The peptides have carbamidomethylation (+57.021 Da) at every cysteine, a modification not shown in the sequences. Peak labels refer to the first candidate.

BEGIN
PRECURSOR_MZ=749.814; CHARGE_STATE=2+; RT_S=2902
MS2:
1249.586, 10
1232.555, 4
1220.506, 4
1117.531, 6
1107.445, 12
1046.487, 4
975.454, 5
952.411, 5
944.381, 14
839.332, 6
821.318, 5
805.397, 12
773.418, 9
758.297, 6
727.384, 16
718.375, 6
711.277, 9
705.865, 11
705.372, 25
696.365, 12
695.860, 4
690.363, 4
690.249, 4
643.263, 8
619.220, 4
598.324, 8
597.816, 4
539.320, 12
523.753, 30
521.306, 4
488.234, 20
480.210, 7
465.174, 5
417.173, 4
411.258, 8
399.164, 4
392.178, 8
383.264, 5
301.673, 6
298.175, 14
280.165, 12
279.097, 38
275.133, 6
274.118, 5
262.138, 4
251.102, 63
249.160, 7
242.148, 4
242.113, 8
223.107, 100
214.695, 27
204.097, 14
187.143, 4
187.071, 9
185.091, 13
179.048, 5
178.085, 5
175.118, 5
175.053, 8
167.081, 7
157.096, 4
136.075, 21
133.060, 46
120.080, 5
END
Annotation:
136.075	Y immonium
251.102	a2+
262.138	y2+
279.097	b2+
392.178	b3+
465.174	internal-YWD
480.210	y4+
643.263	y5+
758.297	y6+
944.381	y7+
1107.445	y8+
1220.506	y9+
Top hit: DYLYWDYSMDK
Confidence: 0.99
Other contenders: none in contention
Modifications: none
Formula: C70H91N13O22S
Calculated mass: 1497.6122 Da
Explained intensity: 25%
Order not fixed by the main ion series: D1-Y2, S8-M9, D10-K11

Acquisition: The protease here was trypsin. The spectra come from Q Exactive HF, and fragmentation was by HCD.